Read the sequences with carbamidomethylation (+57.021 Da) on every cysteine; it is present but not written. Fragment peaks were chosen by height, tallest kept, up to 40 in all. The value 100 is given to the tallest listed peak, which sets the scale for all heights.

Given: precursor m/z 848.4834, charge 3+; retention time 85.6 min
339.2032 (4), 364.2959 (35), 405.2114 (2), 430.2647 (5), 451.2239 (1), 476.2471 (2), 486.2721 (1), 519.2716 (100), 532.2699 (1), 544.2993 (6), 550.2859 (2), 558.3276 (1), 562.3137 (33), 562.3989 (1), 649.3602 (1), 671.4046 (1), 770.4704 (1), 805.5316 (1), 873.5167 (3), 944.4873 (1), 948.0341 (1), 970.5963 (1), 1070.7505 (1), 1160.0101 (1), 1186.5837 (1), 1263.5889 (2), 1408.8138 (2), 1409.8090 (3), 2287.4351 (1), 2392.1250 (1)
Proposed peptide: VSSYLVPIQFPVNQSLVLQPSVK at M+1
Probability: 85%
Other contenders: something unlisted 15%
Formula: C119H192N28O33; Theoretical neutral mass: 2541.4207 Da; Matched intensity: 9%; Protein: Forkhead box protein M1 (FOXM1, Q08050); Organism: Homo sapiens; Measured neutral mass: 2542.428 Da (M+1 peak); Stretches of unproven order: V1-L5, P7-F10, P11-Q14, S15-L16, P20-K23
Fragment annotation: 430.2647 is y4, 558.3276 is y5, 671.4046 is y6, 770.4704 is y7, 970.5963 is y9, 1408.8138 is y13, 550.2859 is b5, 649.3602 is b6, 532.2699 is b5-H2O, 1409.8090 is y13 iso1

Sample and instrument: Sampled organism(s): Homo sapiens. Sample conditions: strain: U2OS; treatment: hydroxyurea; time: 24 h; extract: His10-SUMO-2 conjugate purification (denaturing). Protein digestion was performed with trypsin. Note that fragmentation was by HCD.